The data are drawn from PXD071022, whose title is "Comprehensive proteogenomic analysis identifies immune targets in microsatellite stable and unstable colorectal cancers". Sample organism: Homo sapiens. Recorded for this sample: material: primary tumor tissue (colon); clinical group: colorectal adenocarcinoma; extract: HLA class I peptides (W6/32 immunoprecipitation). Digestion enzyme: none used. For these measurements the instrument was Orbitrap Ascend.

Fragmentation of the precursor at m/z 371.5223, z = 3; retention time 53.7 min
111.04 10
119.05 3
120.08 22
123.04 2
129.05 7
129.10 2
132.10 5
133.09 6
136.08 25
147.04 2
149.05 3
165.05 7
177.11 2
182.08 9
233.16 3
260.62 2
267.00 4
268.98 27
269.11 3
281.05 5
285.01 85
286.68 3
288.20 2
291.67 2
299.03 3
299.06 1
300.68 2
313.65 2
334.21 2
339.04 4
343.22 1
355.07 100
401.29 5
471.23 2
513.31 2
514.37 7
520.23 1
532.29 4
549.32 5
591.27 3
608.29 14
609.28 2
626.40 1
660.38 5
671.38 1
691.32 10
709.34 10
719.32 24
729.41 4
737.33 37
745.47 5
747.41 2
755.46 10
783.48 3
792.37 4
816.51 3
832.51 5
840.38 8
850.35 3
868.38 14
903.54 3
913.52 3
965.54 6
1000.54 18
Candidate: EHDRAQMLL (confidence 0.99)
Monoisotopic mass: 1111.5444 Da
Precursor error: +0.6 ppm
Explained intensity: 19%
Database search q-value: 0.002
Source protein: Coiled-coil domain-containing protein 88B (CCDC88B, A6NC98)
Location: 1164-1172
Organism: Homo sapiens
Neutral mass: 1111.545 Da
Residues the ladder does not order: E1-A5
Fragment matches: 132.10 [y1]; 260.62 [b4-18(2+)]; 520.23 [b4-18]; 591.27 [b5-18]; 609.28 [b5]; 709.34 [a6]; 719.32 [b6-18]; 737.33 [b6]; 840.38 [a7]; 850.35 [b7-18]; 868.38 [b7]